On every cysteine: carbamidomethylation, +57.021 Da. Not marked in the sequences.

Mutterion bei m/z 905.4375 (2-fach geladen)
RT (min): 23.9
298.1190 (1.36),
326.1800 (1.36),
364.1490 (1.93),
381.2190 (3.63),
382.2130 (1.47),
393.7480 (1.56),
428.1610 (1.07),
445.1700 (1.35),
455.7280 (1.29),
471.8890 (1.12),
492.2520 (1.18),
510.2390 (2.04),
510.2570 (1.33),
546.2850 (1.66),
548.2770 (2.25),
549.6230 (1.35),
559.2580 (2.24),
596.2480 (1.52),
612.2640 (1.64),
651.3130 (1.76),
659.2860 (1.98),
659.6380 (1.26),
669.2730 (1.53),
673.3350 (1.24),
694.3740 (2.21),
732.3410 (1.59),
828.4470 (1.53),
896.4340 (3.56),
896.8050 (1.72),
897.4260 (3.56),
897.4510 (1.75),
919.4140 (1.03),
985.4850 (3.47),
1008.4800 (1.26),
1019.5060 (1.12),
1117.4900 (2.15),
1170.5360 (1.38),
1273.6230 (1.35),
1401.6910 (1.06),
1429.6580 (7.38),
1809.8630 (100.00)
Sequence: EWEITGREDAIEYAK
Confidence: very likely, 90%
Formula: C80H120N20O28
Calculated monoisotopic mass: 1808.8581 Da
Mass error: +1.3 ppm
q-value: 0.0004
Observed mass: 1808.860 Da
Marked peaks: 381.2190 y3 +YAK, 510.2570 y4 +E, 694.3740 y6 +AI, 445.1700 b3 +EWE, 1429.6580 b12, 492.2520 y4-H2O, 298.1190 b2-H2O, 896.4340 precursor-H2O++, 1809.8630 precursor

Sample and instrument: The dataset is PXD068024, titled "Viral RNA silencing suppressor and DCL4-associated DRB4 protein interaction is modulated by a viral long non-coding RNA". The sample is from Nicotiana benthamiana. Recorded for this sample: material: leaf; treatment: TurboID-EYFP-p14 (bait); extract: streptavidin enrichment of biotinylated proteins; dose: 200 µM biotin; time: 40 h post-infiltration plus 6 h biotin; method: timsTOF Pro 2, DDA. Proteins were digested with trypsin.